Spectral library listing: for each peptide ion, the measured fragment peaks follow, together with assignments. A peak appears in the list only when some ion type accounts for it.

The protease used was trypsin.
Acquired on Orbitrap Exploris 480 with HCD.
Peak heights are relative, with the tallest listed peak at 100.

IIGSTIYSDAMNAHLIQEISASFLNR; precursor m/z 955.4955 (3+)
m=110.071 i=10 = imm(H)
m=136.076 i=11 = imm(Y)
m=175.119 i=10 = y1
m=199.181 i=100 = a2
m=227.176 i=38 = b2
m=284.197 i=16 = b3
m=359.193 i=13 = int. IGST
m=444.282 i=6 = a5
m=454.266 i=17 = b5-H2O
m=472.277 i=11 = b5
m=549.309 i=7 = y4
m=636.346 i=13 = y5
m=707.383 i=10 = y6
m=764.418 i=7 = y13++
m=794.415 i=34 = y7
m=907.499 i=20 = y8
m=957.997 i=15 = y17++
m=1015.511 i=8 = y18++
m=1036.542 i=20 = y9
m=1059.026 i=25 = y19++
m=1132.050 i=8 = y20-NH3++
m=1140.558 i=46 = y20++
m=1164.600 i=44 = y10
m=1197.100 i=13 = y21++
m=1247.622 i=8 = y22++
m=1277.685 i=43 = y11
m=1311.145 i=10 = y24-NH3++
m=1319.650 i=30 = y24++
m=1390.769 i=30 = y12
m=1527.828 i=18 = y13
m=1598.865 i=7 = y14
m=1712.901 i=6 = y15
Conf.: 0.99

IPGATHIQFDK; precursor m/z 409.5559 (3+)
m=110.071 i=100 = imm(H)
m=120.081 i=28 = imm(F)
m=129.102 i=67 = y1-H2O
m=130.086 i=43 = y1-NH3
m=147.113 i=67 = y1
m=226.119 i=20 = int. PGA
m=262.140 i=29 = y2
m=367.173 i=20 = int. GATH
m=371.861 i=54 = y10+++
m=394.208 i=20 = y6++
m=444.733 i=19 = y7++
m=464.225 i=43 = int. PGATH
m=480.255 i=23 = y8++
m=508.761 i=59 = y9++
m=520.238 i=20 = y4-NH3
m=537.266 i=29 = y4
m=557.288 i=47 = y10++
m=577.309 i=19 = b6
m=650.351 i=36 = y5
m=787.409 i=24 = y6
m=1016.512 i=18 = y9
Conf.: 0.99

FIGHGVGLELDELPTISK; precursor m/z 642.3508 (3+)
m=120.081 i=42 = imm(F)
m=129.102 i=22 = y1-H2O
m=233.165 i=15 = a2
m=234.145 i=20 = y2
m=358.161 i=14 = int. ELD
m=545.329 i=100 = y5
m=611.324 i=13 = b6
m=658.412 i=22 = y6
m=668.351 i=26 = b7
m=781.435 i=29 = b8
m=787.457 i=18 = y7
m=902.482 i=41 = y8
m=910.477 i=50 = b9
m=1015.564 i=11 = y9
Conf.: 0.99

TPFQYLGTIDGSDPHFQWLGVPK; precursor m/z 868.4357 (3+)
m=110.071 i=5 = imm(H)
m=120.081 i=25 = imm(F)
m=129.102 i=17 = y1-H2O
m=147.113 i=14 = y1
m=171.113 i=17 = a2
m=199.108 i=12 = b2
m=217.134 i=7 = int. PF-CO
m=226.155 i=15 = y2-H2O
m=235.119 i=13 = int. PH
m=244.166 i=100 = y2
m=245.129 i=6 = int. PF
m=276.135 i=12 = int. FQ
m=346.176 i=8 = b3
m=373.187 i=17 = int. PFQ
m=400.256 i=9 = y4
m=439.198 i=7 = int. FQY
m=474.235 i=18 = b4
m=510.247 i=6 = int. PHFQ
m=536.251 i=7 = int. PFQY
m=556.306 i=10 = y9++
m=604.832 i=25 = y10++
m=609.302 i=7 = a5
m=637.298 i=11 = b5
m=696.325 i=5 = int. PHFQW
m=732.372 i=5 = b6-H2O
m=734.370 i=5 = y13++
m=750.382 i=8 = b6
m=809.409 i=6 = int. PHFQWL
m=827.479 i=5 = y7
m=927.463 i=6 = y17++
m=974.547 i=12 = y8
m=1208.659 i=13 = y10
Conf.: 0.99

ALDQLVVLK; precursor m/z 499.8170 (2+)
m=129.102 i=25 = y1-H2O
m=130.086 i=10 = y1-NH3
m=147.113 i=20 = y1
m=157.133 i=100 = a2
m=185.128 i=27 = b2
m=260.197 i=16 = y2
m=357.177 i=31 = int. LDQ
m=359.265 i=20 = y3
m=456.245 i=30 = int. DQLV
m=458.333 i=15 = y4
m=571.418 i=12 = y5
m=699.477 i=11 = y6
m=814.503 i=47 = y7
Conf.: 0.99